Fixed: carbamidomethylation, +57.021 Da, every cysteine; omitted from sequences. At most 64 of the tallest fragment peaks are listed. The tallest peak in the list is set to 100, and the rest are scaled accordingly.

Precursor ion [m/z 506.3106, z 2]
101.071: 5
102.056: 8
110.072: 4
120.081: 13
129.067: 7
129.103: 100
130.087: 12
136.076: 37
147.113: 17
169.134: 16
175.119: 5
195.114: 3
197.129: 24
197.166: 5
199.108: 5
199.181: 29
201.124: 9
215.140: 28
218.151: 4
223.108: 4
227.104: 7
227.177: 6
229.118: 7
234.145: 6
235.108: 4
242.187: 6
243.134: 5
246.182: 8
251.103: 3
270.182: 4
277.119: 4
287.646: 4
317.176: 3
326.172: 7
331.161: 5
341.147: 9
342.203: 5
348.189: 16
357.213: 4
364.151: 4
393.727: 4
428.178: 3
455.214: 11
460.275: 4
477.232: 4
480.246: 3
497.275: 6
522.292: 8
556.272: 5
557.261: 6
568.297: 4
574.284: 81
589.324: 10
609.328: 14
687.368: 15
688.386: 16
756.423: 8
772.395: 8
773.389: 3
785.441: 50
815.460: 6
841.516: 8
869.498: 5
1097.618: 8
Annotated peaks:
147.113 → y1
218.151 → y2
460.275 → y4
589.324 → y5
688.386 → y6
785.441 → y7
227.177 → b2
129.103 → y1-H2O
130.087 → y1-NH3
201.124 → y2-NH3
199.181 → a2
326.172 → PVE internal
455.214 → PVEE internal
568.297 → PVEEL internal
102.056 → imm. E
Best match: IIPVEELAK
How sure: secure, 99%
Other candidates: nothing close
Chemical formula: C47H82N10O14 | Mass error: +5.4 ppm | Matched intensity: 39% | Backbone bonds with an ion: 6 of 8 | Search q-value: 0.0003 | Neutral mass: 1010.607 Da

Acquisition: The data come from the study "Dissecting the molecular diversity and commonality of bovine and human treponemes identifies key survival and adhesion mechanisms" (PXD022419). The digestion used trypsin. Acquired on Q Exactive.